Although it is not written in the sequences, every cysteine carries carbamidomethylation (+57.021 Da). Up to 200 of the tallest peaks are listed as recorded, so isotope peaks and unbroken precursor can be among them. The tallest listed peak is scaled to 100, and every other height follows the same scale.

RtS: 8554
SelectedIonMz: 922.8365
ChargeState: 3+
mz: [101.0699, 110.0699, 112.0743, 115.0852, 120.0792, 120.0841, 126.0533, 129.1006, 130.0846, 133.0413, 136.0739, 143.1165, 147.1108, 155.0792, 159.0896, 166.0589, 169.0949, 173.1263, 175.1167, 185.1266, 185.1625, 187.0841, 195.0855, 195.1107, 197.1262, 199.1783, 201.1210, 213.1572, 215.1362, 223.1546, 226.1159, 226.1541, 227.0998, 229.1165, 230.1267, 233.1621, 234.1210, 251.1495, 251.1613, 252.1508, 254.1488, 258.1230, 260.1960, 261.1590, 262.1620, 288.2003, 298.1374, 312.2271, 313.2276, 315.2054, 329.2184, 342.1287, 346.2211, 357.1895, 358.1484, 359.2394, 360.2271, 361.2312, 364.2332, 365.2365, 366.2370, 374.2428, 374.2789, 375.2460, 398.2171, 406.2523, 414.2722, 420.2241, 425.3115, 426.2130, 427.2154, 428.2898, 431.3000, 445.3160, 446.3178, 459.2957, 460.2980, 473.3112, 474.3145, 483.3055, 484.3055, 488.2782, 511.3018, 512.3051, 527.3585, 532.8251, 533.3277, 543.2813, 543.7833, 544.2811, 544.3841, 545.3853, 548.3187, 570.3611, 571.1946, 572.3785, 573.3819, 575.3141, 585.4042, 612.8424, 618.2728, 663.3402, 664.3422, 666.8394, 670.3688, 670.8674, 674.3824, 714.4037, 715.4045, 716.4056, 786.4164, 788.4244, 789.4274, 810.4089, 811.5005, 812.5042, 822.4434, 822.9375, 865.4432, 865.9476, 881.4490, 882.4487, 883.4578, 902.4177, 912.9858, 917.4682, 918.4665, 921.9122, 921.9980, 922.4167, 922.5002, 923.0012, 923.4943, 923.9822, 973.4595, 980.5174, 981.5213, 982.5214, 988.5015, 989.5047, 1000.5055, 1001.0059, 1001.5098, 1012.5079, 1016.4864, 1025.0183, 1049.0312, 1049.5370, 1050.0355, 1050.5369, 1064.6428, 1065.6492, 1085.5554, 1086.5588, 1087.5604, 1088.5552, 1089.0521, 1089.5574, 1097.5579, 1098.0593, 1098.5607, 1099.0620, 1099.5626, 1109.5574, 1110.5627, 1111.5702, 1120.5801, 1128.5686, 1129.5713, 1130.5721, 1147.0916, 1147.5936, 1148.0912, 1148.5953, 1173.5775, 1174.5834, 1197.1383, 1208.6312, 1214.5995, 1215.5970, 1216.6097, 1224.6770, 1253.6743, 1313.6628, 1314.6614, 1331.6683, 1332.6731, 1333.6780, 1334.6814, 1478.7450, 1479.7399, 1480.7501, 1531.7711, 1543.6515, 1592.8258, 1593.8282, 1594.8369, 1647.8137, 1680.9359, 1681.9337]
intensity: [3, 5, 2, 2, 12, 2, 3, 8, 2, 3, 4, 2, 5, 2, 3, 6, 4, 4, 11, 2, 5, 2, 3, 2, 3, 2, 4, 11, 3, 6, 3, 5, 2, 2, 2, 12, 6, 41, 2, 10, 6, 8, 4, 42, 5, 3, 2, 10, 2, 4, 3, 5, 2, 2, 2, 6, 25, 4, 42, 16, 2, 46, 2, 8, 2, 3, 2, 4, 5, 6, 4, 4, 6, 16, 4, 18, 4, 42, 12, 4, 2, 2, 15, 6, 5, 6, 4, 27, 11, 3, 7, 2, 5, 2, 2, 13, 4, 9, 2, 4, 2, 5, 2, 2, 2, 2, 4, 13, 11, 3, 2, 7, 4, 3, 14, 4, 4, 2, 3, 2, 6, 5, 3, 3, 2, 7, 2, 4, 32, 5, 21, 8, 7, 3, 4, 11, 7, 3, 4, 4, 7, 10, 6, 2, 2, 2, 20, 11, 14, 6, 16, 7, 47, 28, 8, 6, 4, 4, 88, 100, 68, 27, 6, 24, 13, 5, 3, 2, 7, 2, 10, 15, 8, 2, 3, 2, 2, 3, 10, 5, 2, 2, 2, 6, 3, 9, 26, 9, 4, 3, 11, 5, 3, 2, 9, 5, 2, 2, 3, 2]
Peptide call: LFLVVPPPQKDFAVEPAENVSEALR picked at isotope +1
Conf.: 90%
PTMs: none; Calculated monoisotopic mass: 2764.4800 Da; Backbone bonds with an ion: 19 of 24; Taxon: Homo sapiens; Measured neutral mass: 2765.488 Da (M+1 peak); Stretches of unproven order: L1-F2, P8-D11, F12-A13
Peak annotations: 175.12 y1, 288.20 y2, 359.24 y3, 488.28 y4, 575.31 y5, 674.38 y6, 788.42 y7, 917.47 y8, 988.50 y9, 1085.56 y10, 543.28 y10^2, 1214.60 y11, 1313.66 y12, 1531.77 y14, 1000.51 y18^2, 1049.03 y19^2, 1097.56 y20^2, 1147.09 y21^2, 261.16 b2, 374.24 b3, 473.31 b4, 572.38 b5, 1680.94 b15, 233.16 a2, 445.32 a4, 544.38 a5, 922.50 precursor^3, 169.09 int. PA, 185.13 int. AL, 185.16 int. LV-28, 195.11 int. PP, 197.13 int. VP, 201.12 int. VE-28, 213.16 int. LV, 226.12 int. PQ, 227.10 int. EP, 229.12 int. VE, 298.14 int. EPA, 312.23 int. LVV, 360.23 int. FLV, 420.22 int. PPPQ, 459.30 int. FLVV, 548.32 int. PPPQK, 663.34 int. PPPQKD, 101.07 Imm-Q, 120.08 Imm-F, 262.16 b2 iso1, 313.23 int. LVV iso1, 361.23 int. FLV iso1, 375.25 b3 iso1, 446.32 a4 iso1, 460.30 int. FLVV iso1, 474.31 b4 iso1, 543.78 y10^2 iso1, 544.28 y10^2 iso2, 545.39 a5 iso1, 573.38 b5 iso1, 664.34 int. PPPQKD iso1, 789.43 y7 iso1, 918.47 y8 iso1, 989.50 y9 iso1, 1001.01 y18^2 iso1, 1001.51 y18^2 iso2, 1049.54 y19^2 iso1, 1050.04 y19^2 iso2, 1050.54 y19^2 iso3, 1086.56 y10 iso1, 1087.56 y10 iso2, 1088.56 y10 iso3, 1098.06 y20^2 iso1, 1098.56 y20^2 iso2, 1099.06 y20^2 iso3, 1147.59 y21^2 iso1, 1148.09 y21^2 iso2, 1148.60 y21^2 iso3, 1215.60 y11 iso1, 1216.61 y11 iso2, 1314.66 y12 iso1, 1681.93 b15 iso1

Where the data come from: Organism: Homo sapiens. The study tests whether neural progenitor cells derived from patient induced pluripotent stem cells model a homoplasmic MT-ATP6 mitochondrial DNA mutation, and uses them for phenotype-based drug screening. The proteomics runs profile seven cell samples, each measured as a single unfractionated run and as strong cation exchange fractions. The sample: method: strong cation exchange fractionation; extract: strong cation exchange peptide fraction; fraction: SCX fraction X. The digestion used trypsin. The peptide ions were fragmented by HCD.